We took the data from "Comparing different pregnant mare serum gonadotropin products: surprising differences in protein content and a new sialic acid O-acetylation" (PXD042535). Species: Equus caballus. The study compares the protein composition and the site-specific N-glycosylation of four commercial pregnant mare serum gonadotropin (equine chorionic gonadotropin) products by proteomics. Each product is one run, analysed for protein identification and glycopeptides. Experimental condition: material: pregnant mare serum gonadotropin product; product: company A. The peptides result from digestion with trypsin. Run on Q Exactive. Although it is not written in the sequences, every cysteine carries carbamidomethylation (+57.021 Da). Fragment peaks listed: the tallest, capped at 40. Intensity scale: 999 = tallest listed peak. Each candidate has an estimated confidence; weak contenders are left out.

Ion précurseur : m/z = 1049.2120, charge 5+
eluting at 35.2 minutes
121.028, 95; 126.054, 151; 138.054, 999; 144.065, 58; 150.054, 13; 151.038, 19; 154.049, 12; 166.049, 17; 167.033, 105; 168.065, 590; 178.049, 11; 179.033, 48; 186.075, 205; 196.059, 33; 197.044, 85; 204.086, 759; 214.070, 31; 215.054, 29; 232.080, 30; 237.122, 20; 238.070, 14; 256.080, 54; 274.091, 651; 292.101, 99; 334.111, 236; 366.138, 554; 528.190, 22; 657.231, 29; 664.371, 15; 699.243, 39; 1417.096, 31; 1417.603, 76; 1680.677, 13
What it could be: no peptide assigned